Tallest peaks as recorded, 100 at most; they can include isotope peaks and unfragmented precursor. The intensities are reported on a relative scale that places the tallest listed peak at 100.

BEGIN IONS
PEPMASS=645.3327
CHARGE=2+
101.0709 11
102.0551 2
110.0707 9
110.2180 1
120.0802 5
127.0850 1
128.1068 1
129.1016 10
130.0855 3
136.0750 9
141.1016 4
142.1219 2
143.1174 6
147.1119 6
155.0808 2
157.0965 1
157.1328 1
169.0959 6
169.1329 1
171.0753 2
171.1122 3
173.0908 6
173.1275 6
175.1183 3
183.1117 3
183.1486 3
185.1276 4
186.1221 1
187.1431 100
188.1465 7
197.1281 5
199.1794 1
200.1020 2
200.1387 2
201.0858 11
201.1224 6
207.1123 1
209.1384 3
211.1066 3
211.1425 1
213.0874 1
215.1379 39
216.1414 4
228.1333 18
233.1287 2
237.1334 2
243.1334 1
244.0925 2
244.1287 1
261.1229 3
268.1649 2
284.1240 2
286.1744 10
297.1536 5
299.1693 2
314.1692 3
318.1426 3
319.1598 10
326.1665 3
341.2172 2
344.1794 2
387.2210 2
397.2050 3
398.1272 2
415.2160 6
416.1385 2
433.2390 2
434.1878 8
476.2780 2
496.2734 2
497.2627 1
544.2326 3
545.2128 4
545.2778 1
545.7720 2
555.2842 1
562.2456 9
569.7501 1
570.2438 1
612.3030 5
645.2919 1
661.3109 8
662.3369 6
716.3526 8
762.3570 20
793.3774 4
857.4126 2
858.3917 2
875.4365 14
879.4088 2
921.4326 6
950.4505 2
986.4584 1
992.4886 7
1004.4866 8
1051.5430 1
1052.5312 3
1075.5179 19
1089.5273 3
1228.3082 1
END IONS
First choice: TLAELTVQDGDK, confident, 99%
Theoretical neutral mass: 1288.6511 Da | Error: -0.2 ppm | Cleavages seen: 9 of 11 | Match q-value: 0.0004 | Order not shown by the fragments: T1-L2, G10-D11
Marked peaks: a2 187.1431; b2 215.1379; y7 762.3570; y10 1075.5179; internal VQ 228.1333; y8 875.4365; internal AE 201.0858; imm Q 101.0709; y3 319.1598; b3 286.1744; y1-H2O 129.1016; y5 562.2456; y6 661.3109; y4 434.1878; y9 1004.4866; a2 13C 188.1465; y1 147.1119; internal TV-CO 173.1275; b4 415.2160; internal AE-CO 173.0908; internal TV 201.1224; b2-H2O 197.1281; b2 13C 216.1414; internal LA 185.1276; y5-NH3 545.2128; y1-NH3 130.0855; internal LAE 314.1692; b4-H2O 397.2050; y5-H2O 544.2326; internal ELT-H2O 326.1665; internal TV-H2O 183.1117; b3-H2O 268.1649; a4 387.2210; internal ELT 344.1794; internal VQ-CO 200.1387; imm E 102.0551; internal QDGD 416.1385; internal QD 244.0925; y2-H2O 244.1287; internal EL 243.1334; internal LA-CO 157.1328

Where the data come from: The digestion used trypsin. Measurements were performed with Q Exactive as the instrument. Charge deconvolution was applied to those fragments whose charge was readable.